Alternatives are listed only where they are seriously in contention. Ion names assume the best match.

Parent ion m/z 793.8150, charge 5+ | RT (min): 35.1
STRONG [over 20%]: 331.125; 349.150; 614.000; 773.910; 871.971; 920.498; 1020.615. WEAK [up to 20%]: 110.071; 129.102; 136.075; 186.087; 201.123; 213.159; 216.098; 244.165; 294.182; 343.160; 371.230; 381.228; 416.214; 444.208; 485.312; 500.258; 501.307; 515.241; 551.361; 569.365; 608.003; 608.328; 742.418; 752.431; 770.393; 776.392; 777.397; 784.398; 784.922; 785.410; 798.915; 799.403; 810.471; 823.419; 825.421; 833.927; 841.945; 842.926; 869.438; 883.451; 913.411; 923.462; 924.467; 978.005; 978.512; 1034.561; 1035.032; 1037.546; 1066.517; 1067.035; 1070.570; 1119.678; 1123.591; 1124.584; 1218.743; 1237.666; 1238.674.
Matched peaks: 110.071 -> immonium H, 129.102 -> y1-H2O, 201.123 -> int(IS), 213.159 -> int(VL), 216.098 -> b2, 244.165 -> y2, 294.182 -> int(PPV), 331.125 -> b3, 343.160 -> int(NDI), 371.230 -> int(GLTV), 381.228 -> y3, 416.214 -> a4, 444.208 -> b4, 515.241 -> b5, 614.000 -> y17^3, 742.418 -> y6, 773.910 -> y14^2, 833.927 -> b17-H2O^2, 842.926 -> b17^2, 871.971 -> y16^2, 883.451 -> b18-H2O^2, 920.498 -> y17^2, 978.005 -> y18^2, 978.512 -> y18^2 iso1, 1035.032 -> y19^2
Top candidate: TNDIAGNISQAKEAGLTVLNDPPVPGAHNTQVTFLHPK
Match confidence: 90%
Mods: none; Molecular formula: C174H278N50O56; Precursor mass error: -1.4 ppm; Share of listed intensity explained: 56%; Cleavages seen: 13 of 37; Protein: Methylmalonyl-CoA epimerase (Amuc_0200, B2UM95); Location: 83-120; Species: Akkermansia muciniphila; Observed mass: 3964.039 Da; Residues whose order the peaks leave open: T1-N2, G6-T17, V18-L19, P23-V24, P25-V32, T33-L35, P37-K38

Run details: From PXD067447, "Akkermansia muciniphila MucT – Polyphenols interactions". Organism: Akkermansia muciniphila ATCC BAA-835. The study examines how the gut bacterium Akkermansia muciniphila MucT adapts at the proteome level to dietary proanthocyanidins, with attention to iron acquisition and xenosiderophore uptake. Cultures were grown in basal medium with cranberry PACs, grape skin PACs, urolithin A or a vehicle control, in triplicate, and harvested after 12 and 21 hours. Proteins were digested with trypsin. Recorded with HCD fragmentation (instrument: Orbitrap Exploris 480).